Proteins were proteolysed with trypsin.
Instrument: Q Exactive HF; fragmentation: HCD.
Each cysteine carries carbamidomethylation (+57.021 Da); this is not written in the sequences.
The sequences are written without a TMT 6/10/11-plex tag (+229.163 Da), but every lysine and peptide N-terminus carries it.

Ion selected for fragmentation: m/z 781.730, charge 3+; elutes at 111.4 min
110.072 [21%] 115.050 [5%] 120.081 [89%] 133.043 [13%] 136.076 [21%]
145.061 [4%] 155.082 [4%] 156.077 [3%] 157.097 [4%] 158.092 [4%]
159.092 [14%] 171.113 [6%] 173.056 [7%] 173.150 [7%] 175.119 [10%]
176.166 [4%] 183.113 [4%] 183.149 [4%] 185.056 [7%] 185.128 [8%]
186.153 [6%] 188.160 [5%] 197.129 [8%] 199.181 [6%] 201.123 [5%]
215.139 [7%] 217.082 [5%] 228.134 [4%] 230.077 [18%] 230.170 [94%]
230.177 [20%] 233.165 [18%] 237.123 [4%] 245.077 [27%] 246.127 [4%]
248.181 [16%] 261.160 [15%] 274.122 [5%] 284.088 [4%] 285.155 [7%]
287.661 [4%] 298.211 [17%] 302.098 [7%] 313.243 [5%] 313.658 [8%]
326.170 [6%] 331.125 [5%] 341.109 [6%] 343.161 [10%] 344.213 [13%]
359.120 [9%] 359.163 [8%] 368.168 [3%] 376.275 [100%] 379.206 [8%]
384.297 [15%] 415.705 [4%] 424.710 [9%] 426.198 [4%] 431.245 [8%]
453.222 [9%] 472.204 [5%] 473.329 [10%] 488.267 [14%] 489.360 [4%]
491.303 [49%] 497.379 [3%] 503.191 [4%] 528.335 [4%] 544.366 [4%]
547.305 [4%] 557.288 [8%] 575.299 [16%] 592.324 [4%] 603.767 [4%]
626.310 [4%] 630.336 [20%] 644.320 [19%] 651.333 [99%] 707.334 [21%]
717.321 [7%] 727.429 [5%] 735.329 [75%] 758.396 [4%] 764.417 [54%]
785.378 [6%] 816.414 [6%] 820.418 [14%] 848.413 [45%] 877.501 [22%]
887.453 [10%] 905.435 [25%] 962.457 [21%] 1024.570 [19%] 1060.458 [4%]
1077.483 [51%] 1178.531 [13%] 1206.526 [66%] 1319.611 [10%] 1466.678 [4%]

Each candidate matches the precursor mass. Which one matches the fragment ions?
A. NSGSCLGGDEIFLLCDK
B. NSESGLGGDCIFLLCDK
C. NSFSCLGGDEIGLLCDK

Answer: A

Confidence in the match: very strong
Interpreted peaks: 115.050 = int(GG), 120.081 = immonium F, 133.043 = immonium C(cam), 145.061 = int(SG), 171.113 = int(LG), 173.056 = int(GD), 217.082 = int(DE-CO), 228.134 = int(LGG), 230.077 = int(GGD), 230.170 = intact tag, 233.165 = int(IF-CO), 245.077 = int(DE), 246.127 = int(CL-CO), 261.160 = int(IF), 274.122 = int(CL), 284.088 = int(GDE-H2O), 302.098 = int(GDE), 326.170 = y3++, 343.161 = int(LGGD), 344.213 = b1, 359.120 = int(GGDE), 376.275 = y1, 431.245 = b2, 488.267 = b3, 491.303 = y2, 547.305 = a4, 557.288 = b4-H2O, 575.299 = b4, 651.333 = y3, 707.334 = a5, 717.321 = b5-H2O, 735.329 = b5, 764.417 = y4, 820.418 = a6, 848.413 = b6, 877.501 = y5, 905.435 = b7, 962.457 = b8, 1024.570 = y6, 1060.458 = b9-NH3, 1077.483 = b9, 1178.531 = a10, 1206.526 = b10, 1319.611 = b11, 1466.678 = b12